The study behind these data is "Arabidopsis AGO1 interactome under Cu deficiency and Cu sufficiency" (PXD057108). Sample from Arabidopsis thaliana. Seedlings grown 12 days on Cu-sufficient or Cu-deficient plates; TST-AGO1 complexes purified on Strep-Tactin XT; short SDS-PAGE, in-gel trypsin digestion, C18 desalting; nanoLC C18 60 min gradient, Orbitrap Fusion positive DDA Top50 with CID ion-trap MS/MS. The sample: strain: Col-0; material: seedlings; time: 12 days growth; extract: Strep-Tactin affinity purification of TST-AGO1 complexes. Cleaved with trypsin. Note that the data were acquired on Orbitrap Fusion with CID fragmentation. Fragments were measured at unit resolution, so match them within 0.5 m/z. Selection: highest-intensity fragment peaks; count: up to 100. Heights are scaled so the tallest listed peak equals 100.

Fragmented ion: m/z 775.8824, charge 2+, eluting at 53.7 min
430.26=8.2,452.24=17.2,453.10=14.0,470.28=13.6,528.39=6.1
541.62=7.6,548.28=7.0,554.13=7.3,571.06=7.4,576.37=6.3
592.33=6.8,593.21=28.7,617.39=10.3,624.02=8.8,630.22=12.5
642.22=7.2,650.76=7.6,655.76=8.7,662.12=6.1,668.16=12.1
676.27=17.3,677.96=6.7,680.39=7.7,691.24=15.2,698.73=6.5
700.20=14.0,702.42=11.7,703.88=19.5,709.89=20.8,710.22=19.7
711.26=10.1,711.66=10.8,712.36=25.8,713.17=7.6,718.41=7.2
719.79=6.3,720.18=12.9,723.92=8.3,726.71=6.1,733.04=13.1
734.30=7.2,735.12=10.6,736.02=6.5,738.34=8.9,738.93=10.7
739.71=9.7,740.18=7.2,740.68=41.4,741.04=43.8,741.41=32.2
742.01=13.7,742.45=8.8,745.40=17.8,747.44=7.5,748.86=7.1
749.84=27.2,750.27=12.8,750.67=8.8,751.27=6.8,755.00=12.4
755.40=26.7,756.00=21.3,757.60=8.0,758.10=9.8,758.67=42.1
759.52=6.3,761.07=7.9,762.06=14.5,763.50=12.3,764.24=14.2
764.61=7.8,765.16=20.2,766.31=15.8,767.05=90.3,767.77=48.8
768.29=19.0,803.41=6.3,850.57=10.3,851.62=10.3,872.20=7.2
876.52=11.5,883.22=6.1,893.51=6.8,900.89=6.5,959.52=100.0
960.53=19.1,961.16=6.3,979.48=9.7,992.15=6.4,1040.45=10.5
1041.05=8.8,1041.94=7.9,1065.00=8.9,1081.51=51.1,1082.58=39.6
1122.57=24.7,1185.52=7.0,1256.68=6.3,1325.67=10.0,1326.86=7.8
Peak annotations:
m/z 593.21: y5
m/z 1081.51: y11
m/z 470.28: b4
m/z 576.37: y5-NH3
m/z 750.27: y7-NH3
m/z 452.24: b4-H2O
m/z 767.05: precursor-H2O++
m/z 767.77: precursor-NH3++
m/z 1082.58: y11 iso1
Matches:
1) QLVEAGVSSSSETEK: strong
Residues whose order the peaks leave open: Q1-E4, A5-S10, S11-K15